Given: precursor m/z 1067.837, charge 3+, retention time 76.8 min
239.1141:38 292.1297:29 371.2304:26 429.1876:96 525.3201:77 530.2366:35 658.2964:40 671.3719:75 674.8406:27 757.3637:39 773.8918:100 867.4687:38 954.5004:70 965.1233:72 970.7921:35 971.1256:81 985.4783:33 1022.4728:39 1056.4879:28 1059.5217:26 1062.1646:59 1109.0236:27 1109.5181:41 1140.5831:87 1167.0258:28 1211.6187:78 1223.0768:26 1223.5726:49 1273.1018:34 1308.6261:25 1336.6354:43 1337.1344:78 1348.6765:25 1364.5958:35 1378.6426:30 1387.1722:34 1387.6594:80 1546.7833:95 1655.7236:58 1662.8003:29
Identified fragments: {"525.3201": "y4", "867.4687": "y8", "954.5004": "y9 +S", "1140.5831": "y10 +W", "1211.6187": "y11 +A", "1348.6765": "y12 +H", "674.8406": "y12(2+)", "1546.7833": "y14 +PT", "773.8918": "y14(2+)", "1109.0236": "y19(2+)", "1223.0768": "y21(2+) +LD", "1336.6354": "y24(2+) +GAV", "1387.1722": "y25(2+) +T", "970.7921": "y26(3+) +H", "292.1297": "b2 +YQ", "429.1876": "b3 +H", "530.2366": "b4 +T", "658.2964": "b6 +GA", "757.3637": "b7 +V", "985.4783": "b9 +LD", "1655.7236": "b14", "371.2304": "y3-NH3", "1378.6426": "y25-NH3(2+)", "1062.1646": "precursor-NH3(3+)", "239.1141": "int(HT)", "971.1256": "y26(3+) iso1", "1109.5181": "y19(2+) iso1", "1223.5726": "y21(2+) iso1", "1337.1344": "y24(2+) iso1"}
Plausible peptides:
  YQHTGAVLDC[+71.0371]AFYDPTHAWSGGLDHQLK (prob. 0.35)

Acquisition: This one is from Homo sapiens. The protease here was trypsin. Tandem mass spectra were obtained on Q Exactive HF by means of HCD fragmentation.